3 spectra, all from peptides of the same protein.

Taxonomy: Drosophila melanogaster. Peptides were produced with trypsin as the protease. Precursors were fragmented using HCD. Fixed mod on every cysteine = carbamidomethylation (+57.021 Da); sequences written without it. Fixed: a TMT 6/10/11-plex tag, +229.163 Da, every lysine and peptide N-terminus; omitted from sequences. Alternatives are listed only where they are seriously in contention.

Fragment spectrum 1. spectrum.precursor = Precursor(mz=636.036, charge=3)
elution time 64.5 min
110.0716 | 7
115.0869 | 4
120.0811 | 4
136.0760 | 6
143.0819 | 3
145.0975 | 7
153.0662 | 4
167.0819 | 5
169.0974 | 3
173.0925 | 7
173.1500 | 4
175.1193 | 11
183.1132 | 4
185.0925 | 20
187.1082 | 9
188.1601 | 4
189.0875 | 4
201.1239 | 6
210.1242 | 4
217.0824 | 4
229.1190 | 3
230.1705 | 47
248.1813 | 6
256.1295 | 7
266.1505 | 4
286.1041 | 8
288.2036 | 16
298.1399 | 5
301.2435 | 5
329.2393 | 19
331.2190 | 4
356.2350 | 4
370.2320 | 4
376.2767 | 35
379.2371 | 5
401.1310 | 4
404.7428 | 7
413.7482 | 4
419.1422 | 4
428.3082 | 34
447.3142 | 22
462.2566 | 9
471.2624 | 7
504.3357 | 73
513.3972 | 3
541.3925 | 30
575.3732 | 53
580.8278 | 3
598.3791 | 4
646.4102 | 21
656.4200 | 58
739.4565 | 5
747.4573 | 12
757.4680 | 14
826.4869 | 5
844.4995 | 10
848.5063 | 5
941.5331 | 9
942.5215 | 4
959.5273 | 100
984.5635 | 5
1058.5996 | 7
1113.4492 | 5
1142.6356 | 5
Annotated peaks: 376.2767 y1, 447.3142 y2, 504.3357 y3, 575.3732 y4, 646.4102 y5, 747.4573 y6, 848.5063 y7, 329.2393 b1, 428.3082 b2, 541.3925 b3, 656.4200 b4, 757.4680 b5, 844.4995 b6, 959.5273 b7, 1058.5996 b8, 739.4565 b5-H2O, 826.4869 b6-H2O, 301.2435 a1, 513.3972 a3, 115.0869 internal AA-CO, 143.0819 internal AA, 145.0975 internal TA-CO, 173.0925 internal TA, 183.1132 internal VT-H2O, 189.0875 internal TS, 201.1239 internal VT, 217.0824 internal DT, 229.1190 internal ID, 419.1422 internal DTSD, 230.1705 tag ion
Peptide candidates:
1. VVIDTSDVTTAAGAK: 0.99

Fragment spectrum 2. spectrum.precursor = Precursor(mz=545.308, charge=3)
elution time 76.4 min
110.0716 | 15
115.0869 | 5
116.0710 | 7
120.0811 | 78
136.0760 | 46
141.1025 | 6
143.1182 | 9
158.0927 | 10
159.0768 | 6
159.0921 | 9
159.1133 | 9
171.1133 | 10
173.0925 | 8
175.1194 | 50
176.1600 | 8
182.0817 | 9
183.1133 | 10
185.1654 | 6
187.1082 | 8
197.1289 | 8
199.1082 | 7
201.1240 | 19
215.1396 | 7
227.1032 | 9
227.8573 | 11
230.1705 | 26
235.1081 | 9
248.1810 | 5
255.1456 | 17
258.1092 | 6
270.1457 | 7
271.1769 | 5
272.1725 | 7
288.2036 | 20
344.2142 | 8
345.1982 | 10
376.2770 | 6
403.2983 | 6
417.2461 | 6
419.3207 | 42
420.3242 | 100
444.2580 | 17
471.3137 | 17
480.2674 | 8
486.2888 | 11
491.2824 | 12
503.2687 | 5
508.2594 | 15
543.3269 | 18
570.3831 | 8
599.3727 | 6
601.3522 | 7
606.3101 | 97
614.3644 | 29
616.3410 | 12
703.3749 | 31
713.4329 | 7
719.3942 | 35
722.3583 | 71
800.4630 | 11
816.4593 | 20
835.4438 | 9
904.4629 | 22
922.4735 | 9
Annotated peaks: 175.1194 y1, 288.2036 y2, 417.2461 y3, 616.3410 y5, 703.3749 y6, 816.4593 y7, 344.2142 b1, 491.2824 b2, 606.3101 b3, 719.3942 b4, 158.0927 y1-NH3, 271.1769 y2-NH3, 120.0811 F immonium, 230.1705 tag ion
Peptide candidates:
1. NFDIVLSAQEIR: 0.99

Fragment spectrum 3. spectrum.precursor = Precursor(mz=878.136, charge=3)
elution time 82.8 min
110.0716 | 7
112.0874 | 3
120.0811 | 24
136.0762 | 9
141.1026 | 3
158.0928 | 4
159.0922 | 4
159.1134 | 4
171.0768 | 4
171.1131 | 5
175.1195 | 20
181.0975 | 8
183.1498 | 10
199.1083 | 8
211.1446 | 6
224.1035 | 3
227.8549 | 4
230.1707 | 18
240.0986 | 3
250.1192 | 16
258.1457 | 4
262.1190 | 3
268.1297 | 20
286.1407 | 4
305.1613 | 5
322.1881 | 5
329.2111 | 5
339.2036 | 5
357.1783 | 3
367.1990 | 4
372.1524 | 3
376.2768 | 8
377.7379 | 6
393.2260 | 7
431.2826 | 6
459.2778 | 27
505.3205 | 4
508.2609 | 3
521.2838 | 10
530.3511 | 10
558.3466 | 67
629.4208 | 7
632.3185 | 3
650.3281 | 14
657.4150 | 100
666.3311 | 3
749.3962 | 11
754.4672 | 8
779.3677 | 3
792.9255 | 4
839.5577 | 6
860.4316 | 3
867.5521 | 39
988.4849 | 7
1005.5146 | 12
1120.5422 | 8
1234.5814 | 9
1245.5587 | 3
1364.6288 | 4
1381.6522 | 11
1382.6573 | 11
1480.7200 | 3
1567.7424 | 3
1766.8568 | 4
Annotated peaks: 175.1195 y1, 322.1881 y2, 393.2260 y3, 521.2838 y4, 650.3281 y5, 749.3962 y6, 1005.5146 y8, 1120.5422 y9, 1234.5814 y10, 1381.6522 y11, 1480.7200 y12, 1567.7424 y13, 459.2778 b3, 558.3466 b4, 657.4150 b5, 754.4672 b6, 867.5521 b7, 158.0928 y1-NH3, 305.1613 y2-NH3, 632.3185 y5-H2O, 860.4316 y7-NH3, 1364.6288 y11-NH3, 431.2826 a3, 530.3511 a4, 629.4208 a5, 839.5577 a7, 171.1131 internal AV, 181.0975 internal PT-H2O, 183.1498 internal PL-CO, 199.1083 internal PT, 211.1446 internal PL, 262.1190 internal FN, 268.1297 internal PTS-H2O, 286.1407 internal PTS, 357.1783 internal QVE, 372.1524 internal DQQ, 112.0874 R-NH3 immonium, 120.0811 F immonium, 230.1707 tag ion, 1382.6573 y11 isotope
Peptide candidates:
1. TGAVVPLPTSVFNDQQVEQAFR: 0.99

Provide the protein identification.
Fatty acid synthase (FASN1, B7Z001).